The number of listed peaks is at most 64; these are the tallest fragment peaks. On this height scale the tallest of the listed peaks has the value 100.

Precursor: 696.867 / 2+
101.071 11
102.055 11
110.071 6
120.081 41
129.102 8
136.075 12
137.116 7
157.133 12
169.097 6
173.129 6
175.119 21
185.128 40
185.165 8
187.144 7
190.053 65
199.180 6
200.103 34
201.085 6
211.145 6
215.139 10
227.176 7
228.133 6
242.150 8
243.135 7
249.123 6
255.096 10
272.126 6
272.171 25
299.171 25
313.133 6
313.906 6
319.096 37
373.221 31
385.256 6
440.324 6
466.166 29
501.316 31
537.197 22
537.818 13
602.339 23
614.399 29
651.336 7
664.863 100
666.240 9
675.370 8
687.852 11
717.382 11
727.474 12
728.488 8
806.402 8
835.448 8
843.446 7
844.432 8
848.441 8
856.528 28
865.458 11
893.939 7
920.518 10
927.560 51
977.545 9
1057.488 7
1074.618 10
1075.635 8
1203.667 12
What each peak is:
- 102.055: Imm-E
- 120.081: Imm-F
- 175.119: y1
- 190.053: b1
- 199.180: internal LI-CO
- 201.085: internal AE
- 215.139: internal EL-CO
- 227.176: internal LI
- 243.135: internal EL
- 255.096: b2-CH4SO
- 272.171: y2
- 319.096: b2
- 373.221: y3
- 466.166: b3
- 501.316: y4
- 537.197: b4
- 537.818: y9²⁺
- 602.339: y10²⁺
- 614.399: y5
- 664.863: parent-CH4SO²⁺
- 666.240: b5
- 687.852: parent-H2O²⁺
- 727.474: y6
- 856.528: y7
- 927.560: y8
- 1074.618: y9
- 1203.667: y10
Best hit: [Acetyl]-M[Oxidation]EFAELIKTPR
Match probability: 0.99
Formula: C62H101N15O19S
Monoisotopic mass: 1391.7119 Da
Protein's organism: Homo sapiens
Order taken from the database: none

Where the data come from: The sample originates from Homo sapiens. Conditions of this sample: material: prostate tissue (FFPE radical prostatectomy); extract: whole cell protein extract, SAX fractionated; method: Super-SILAC spike-in reference, Q Exactive. The proteins were cleaved with trypsin. MS2 fragmentation method: HCD.